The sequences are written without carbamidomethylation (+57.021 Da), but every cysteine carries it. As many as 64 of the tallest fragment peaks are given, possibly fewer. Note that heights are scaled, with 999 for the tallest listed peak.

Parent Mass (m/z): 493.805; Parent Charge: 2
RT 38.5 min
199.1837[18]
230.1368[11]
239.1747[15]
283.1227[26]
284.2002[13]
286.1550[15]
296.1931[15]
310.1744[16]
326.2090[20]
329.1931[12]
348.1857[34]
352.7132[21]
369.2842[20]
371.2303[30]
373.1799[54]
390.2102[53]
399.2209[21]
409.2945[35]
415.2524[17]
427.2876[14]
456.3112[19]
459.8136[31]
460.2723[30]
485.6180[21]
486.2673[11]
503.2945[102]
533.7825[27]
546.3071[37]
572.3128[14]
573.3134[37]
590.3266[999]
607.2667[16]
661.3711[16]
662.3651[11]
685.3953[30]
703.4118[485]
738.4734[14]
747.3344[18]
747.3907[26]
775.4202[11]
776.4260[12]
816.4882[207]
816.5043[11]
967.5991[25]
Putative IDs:
#1 GLLISITGGR, very strong, 99%
Modifications: none; Calculated mass: 985.5920 Da; Explained intensity: 74%; Bonds covered: 5 of 9; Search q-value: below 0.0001; Protein: Cell division protein FtsZ (ftsZ, Q57C84); Position in protein: 263-272; Taxon: Brucella abortus; Residues whose order the peaks leave open: G1-L2, T7-R10
Fragment ions:
390.21	y4
503.29	y5
590.33	y6
703.41	y7
816.49	y8
284.20	b3
373.18	y4-17
486.27	y5-17
572.31	y6-18
685.40	y7-18
415.25	ISIT internal

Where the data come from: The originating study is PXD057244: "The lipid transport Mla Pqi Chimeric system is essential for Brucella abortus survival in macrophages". Organism of origin: Brucella abortus. The study characterises Mpc, a lipid transport complex with homology to the Mla and Pqi systems, in Brucella abortus, looking at its roles in envelope stress tolerance, macrophage survival and outer membrane vesicle lipid composition. This proteomics dataset is a Strep-tag pull-down of MpcA from a strain carrying chromosomal MpcA-StrepTag, used to identify its interaction partners. The sample: material: cell lysate; extract: Strep-tag affinity pull-down of MpcA (MagStrep XT beads). The proteins underwent trypsin digestion. The experiment used timsTOF Pro as its mass spectrometer.